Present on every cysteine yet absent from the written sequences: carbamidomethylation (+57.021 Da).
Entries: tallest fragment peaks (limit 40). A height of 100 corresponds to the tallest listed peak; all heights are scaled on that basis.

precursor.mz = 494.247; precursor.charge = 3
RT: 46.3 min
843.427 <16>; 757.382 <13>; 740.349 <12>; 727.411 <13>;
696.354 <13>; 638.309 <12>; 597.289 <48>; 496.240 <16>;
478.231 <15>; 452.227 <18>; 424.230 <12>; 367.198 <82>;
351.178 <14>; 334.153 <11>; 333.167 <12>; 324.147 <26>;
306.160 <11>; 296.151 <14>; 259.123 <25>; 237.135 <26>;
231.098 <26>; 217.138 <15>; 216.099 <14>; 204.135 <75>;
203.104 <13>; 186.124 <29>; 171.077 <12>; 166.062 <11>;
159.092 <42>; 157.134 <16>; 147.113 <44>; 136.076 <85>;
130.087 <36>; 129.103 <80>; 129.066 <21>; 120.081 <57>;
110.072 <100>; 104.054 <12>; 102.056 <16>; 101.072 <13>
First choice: TNVHWFVTEYGK
Confidence in the match: almost certain
PTMs: none; Formula: C70H97N17O19; Matched intensity: 85%; Backbone bonds with an ion: 9 of 11; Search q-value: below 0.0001; Source protein: Butyryl-CoA:acetate CoA-transferase (HMPREF9195_00256, A0AA87TFH0); Position in protein: 393-404
Annotation: 102.056 imm E; 110.072 imm H; 120.081 imm F; 129.103 y1-H2O; 130.087 y1-NH3; 136.076 imm Y; 147.113 y1; 159.092 imm W; 186.124 y2-H2O; 203.104 int TE-CO; 204.135 y2; 216.099 b2; 231.098 int TE; 237.135 int VH; 296.151 int HW-CO; 306.160 int WF-CO; 324.147 int HW; 334.153 int WF; 351.178 int NVH; 367.198 y3; 424.230 a4; 452.227 b4; 478.231 y4-H2O; 496.240 y4; 597.289 y5; 638.309 b5; 696.354 y6; 843.427 y7

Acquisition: Recorded for this sample: material: cell pellet. Digestion of the proteins employed trypsin. The mass spectrometer was Q Exactive.